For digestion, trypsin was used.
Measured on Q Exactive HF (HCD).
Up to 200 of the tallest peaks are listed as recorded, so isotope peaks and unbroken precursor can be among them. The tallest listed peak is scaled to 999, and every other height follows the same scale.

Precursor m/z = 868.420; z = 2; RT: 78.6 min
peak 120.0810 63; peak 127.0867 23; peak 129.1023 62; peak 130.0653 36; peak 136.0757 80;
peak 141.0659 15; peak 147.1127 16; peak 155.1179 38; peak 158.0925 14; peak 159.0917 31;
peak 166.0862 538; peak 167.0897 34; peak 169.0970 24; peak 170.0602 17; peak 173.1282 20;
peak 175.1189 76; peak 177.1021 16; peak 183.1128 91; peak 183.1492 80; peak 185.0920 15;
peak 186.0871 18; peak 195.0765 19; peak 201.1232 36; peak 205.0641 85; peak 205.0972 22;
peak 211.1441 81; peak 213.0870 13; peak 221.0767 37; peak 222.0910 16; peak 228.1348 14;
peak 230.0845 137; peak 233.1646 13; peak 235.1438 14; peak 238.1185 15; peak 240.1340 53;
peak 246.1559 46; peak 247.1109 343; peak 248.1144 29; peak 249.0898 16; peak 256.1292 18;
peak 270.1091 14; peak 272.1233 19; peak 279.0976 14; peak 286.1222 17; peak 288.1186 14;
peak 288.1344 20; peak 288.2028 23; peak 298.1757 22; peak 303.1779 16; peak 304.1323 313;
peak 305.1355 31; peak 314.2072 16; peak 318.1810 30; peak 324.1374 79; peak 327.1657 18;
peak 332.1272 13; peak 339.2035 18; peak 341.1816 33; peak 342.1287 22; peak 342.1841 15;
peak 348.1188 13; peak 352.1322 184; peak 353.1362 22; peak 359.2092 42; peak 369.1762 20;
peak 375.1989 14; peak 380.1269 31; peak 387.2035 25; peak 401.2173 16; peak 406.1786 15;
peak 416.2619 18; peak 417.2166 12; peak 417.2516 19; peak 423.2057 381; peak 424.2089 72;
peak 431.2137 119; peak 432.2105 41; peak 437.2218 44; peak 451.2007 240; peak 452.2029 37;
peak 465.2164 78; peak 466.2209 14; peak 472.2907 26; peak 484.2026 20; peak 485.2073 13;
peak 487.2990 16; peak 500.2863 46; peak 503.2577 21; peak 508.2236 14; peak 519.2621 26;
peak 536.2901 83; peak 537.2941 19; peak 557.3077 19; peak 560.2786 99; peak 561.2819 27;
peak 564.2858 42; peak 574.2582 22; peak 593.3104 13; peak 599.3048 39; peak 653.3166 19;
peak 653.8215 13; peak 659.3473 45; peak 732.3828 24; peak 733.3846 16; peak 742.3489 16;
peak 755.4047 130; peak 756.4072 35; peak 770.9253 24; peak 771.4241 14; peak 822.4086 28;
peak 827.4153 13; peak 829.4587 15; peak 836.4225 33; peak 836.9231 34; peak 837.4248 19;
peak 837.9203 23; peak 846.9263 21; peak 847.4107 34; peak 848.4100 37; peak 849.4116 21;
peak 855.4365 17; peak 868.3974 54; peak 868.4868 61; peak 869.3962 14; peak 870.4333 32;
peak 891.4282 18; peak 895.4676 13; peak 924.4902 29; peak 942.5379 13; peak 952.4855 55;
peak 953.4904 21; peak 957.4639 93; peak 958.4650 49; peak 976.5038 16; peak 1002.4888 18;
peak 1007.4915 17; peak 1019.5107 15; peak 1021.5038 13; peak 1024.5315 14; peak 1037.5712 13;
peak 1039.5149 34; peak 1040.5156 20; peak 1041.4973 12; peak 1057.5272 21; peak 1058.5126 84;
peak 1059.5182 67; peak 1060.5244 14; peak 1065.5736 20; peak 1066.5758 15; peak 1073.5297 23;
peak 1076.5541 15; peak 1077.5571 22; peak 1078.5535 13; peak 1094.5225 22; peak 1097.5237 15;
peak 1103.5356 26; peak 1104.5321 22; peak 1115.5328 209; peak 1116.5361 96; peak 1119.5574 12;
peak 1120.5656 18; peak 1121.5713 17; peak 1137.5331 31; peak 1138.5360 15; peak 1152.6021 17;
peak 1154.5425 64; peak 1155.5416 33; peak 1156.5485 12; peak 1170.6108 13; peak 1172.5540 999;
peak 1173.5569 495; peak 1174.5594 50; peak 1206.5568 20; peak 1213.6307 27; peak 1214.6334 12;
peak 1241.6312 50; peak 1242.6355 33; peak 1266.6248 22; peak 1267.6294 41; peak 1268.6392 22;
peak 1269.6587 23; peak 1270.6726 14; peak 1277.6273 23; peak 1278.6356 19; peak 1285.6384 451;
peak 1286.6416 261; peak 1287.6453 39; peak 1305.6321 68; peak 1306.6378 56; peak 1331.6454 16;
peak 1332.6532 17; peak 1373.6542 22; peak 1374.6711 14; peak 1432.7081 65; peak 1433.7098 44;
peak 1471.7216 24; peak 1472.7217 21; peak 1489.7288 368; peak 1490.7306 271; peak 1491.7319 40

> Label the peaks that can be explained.
120.0810,F immonium
169.0970,PA internal
173.1282,IS-CO internal
177.1021,GF-CO internal
183.1128,b2-CH4SO
183.1492,PI-CO internal
201.1232,IS internal
205.0641,M[Oxidation]G internal
205.0972,GF internal
211.1441,PI internal
221.0767,y2
228.1348,IGG internal
240.1340,b3-CH4SO
247.1109,b2
248.1144,b2 isotope
286.1222,b3-H2O
298.1757,PIS internal
304.1323,b3
305.1355,b3 isotope
318.1810,GFI internal
352.1322,M[Oxidation]GF internal
353.1362,M[Oxidation]GF internal isotope
387.2035,b4-CH4SO
423.2057,a4
424.2089,a4 isotope
431.2137,y4
451.2007,b4
452.2029,b4 isotope
465.2164,M[Oxidation]GFI internal
466.2209,M[Oxidation]GFI internal isotope
500.2863,b5-CH4SO
536.2901,a5
537.2941,a5 isotope
557.3077,b6-CH4SO
564.2858,b5
599.3048,y6
653.3166,b13++
653.8215,b13++ isotope
755.4047,y7
756.4072,y7 isotope
836.4225,precursor-CH4SO++
836.9231,precursor-CH4SO++ isotope
837.4248,precursor-CH4SO++ 2nd isotope
837.9203,precursor-CH4SO++ 3rd isotope
870.4333,y8
957.4639,y9
958.4650,y9 isotope
1058.5126,y10
1059.5182,y10 isotope
1060.5244,y10 2nd isotope
1097.5237,y11-H2O
1115.5328,y11
1116.5361,y11 isotope
1137.5331,b11
1138.5360,b11 isotope
1154.5425,y12-H2O
1155.5416,y12-H2O isotope
1156.5485,y12-H2O 2nd isotope
1172.5540,y12
1173.5569,y12 isotope
1174.5594,y12 2nd isotope
1241.6312,b13-CH4SO
1242.6355,b13-CH4SO isotope
1267.6294,y13-H2O
1268.6392,y13-H2O isotope
1277.6273,a13
1278.6356,a13 isotope
1285.6384,y13
1286.6416,y13 isotope
1287.6453,y13 2nd isotope
1305.6321,b13
1306.6378,b13 isotope
1432.7081,y14
1433.7098,y14 isotope
1471.7216,y15-H2O
1472.7217,y15-H2O isotope
1489.7288,y15
1490.7306,y15 isotope
1491.7319,y15 2nd isotope

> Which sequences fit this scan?
VM[Oxidation]GFIGGTSDRPAPISD - almost certain

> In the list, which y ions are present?
y2, y4, y6, y7, y8, y9, y10, y11, y12, y13, y14 and y15.

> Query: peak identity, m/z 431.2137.
The ion at m/z 431.2137 is y4, corresponding to the last 4 residues (PISD), charge 1+.

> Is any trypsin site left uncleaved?
None.